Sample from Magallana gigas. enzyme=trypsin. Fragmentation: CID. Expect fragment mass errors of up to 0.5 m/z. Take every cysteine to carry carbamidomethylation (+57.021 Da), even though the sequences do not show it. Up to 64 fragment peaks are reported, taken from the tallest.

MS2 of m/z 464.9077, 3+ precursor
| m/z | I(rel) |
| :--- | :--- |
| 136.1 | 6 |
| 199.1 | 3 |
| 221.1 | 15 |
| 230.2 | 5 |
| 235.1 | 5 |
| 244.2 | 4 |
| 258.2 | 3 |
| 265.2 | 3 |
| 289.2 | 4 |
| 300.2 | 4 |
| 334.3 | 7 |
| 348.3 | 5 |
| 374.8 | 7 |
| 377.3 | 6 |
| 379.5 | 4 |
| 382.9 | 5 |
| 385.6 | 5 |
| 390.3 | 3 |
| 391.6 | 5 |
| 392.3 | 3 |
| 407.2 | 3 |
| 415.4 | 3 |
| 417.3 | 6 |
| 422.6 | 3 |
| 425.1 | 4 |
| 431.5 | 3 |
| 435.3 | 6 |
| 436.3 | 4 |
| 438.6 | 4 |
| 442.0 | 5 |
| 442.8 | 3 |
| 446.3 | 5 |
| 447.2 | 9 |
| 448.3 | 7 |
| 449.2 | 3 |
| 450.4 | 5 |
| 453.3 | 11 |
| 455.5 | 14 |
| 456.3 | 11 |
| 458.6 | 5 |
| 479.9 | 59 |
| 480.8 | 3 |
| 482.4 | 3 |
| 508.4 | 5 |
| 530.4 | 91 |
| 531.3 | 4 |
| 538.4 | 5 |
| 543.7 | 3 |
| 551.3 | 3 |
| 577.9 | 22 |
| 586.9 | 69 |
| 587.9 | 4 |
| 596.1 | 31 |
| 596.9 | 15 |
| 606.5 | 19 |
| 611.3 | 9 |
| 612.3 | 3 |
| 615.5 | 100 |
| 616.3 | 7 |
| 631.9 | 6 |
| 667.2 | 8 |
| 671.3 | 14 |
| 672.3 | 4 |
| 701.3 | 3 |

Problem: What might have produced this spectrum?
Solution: {"YGLTPLHYAAMR": 0.99}

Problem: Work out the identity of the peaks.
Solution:
* 221.1 = b2
* 334.3 = b3
* 377.3 = y3
* 417.3 = b4-H2O
* 435.3 = b4
* 479.9 = y8++
* 530.4 = y9++
* 577.9 = y10-H2O++
* 586.9 = y10++
* 606.5 = y11-H2O++
* 611.3 = y5
* 612.3 = y5 isotope
* 615.5 = y11++

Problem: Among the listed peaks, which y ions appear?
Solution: y3, y5, y8, y9, y10 and y11.

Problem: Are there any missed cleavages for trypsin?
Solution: Count: 0.